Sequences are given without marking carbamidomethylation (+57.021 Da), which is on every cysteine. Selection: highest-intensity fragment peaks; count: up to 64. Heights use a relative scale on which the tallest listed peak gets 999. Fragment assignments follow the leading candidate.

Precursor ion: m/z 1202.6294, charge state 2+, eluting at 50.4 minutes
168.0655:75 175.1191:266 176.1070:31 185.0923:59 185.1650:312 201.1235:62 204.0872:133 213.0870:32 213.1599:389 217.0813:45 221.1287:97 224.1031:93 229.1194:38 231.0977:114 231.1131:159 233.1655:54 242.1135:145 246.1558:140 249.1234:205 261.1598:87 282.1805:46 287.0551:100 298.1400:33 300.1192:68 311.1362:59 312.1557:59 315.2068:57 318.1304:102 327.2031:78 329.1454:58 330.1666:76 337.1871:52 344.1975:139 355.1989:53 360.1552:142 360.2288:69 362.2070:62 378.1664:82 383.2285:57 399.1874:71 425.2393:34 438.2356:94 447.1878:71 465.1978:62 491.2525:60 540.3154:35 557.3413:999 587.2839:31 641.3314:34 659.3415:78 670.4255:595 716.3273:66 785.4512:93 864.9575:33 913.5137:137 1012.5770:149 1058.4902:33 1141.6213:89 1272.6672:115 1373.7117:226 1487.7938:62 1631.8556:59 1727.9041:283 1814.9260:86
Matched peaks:
175.1191  y(1)
246.1558  y(2)
557.3413  y(5)
670.4255  y(6)
785.4512  y(7)
913.5137  y(8)
1012.5770  y(9)
1141.6213  y(10)
1272.6672  y(11)
1373.7117  y(12)
1727.9041  y(16)
1814.9260  y(17)
213.1599  b(2)
360.2288  b(3)
540.3154  y(5)-NH3
659.3415  b(6)-H2O
185.1650  a(2)
185.0923  SP internal
201.1235  SI internal
213.0870  TE-H2O internal
217.0813  ES internal
221.1287  FT-CO internal
224.1031  SPG-H2O internal
229.1194  EV internal
231.0977  TE internal
231.1131  FT-H2O internal
233.1655  LF-CO internal
242.1135  SPG internal
249.1234  FT internal
261.1598  LF internal
300.1192  TES-H2O internal
318.1304  TES internal
329.1454  SPGS internal
344.1975  LFT-H2O internal
355.1989  PGSI internal
360.1552  FTE-H2O internal
362.2070  LFT internal
378.1664  FTE internal
383.2285  PTLA internal
465.1978  FTES internal
491.2525  LFTE internal
587.2839  PGSITM internal
Call: VLFTESPGSITMEVQDIPTLAR
Posterior probability: 99%
Other contenders: none
Theoretical neutral mass: 2403.2356 Da | Matched intensity: 82% | Bond coverage: 14 of 21 | Observed mass: 2403.244 Da | Residues whose order the peaks leave open: V1-L2, T4-E5, P7-I10, P18-L20

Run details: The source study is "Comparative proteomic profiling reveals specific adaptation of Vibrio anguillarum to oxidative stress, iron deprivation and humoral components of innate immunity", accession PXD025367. The analysed material came from Vibrio anguillarum. Enzymatic digestion was performed using trypsin. Which instrument and fragmentation? Q Exactive and HCD.